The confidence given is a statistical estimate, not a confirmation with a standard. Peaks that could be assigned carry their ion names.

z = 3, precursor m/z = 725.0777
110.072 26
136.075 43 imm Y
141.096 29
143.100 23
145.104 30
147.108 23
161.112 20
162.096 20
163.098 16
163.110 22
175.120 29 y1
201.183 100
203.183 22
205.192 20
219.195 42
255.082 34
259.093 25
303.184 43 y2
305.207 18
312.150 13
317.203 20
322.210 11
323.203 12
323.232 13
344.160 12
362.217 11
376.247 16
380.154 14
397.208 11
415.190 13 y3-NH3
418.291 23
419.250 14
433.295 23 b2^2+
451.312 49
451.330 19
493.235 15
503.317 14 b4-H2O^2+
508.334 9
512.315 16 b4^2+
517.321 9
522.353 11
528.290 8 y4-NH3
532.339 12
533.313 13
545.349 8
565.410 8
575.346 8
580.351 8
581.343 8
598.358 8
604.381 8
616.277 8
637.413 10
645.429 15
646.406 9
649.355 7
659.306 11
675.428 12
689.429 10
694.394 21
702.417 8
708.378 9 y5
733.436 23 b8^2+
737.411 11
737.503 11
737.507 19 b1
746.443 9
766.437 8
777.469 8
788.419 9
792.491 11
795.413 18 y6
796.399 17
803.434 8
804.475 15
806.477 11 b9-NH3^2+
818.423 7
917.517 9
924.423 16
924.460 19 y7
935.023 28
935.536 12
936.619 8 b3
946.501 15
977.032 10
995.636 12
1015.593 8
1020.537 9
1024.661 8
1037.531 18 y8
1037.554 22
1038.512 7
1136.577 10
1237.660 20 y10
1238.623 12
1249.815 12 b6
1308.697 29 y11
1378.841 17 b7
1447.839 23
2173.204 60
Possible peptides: {"[iTRAQ8plex]-K[iTRAQ8plex]QASILESYLEQR": "50%", "[iTRAQ8plex]-K[iTRAQ8plex]QASIIESYLEQR": "50%"}
The I/L forms fit the peaks equally well.
Observed mass: 2172.211 Da

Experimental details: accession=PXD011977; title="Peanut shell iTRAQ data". Origin (species): Arachis hypogaea. Experimental condition: run type: fraction series; material: shell; extract: high-pH reversed-phase peptide fraction; itraq channels: mixed treatment conditions. Enzyme: trypsin. Instrument for these spectra: TripleTOF 5600.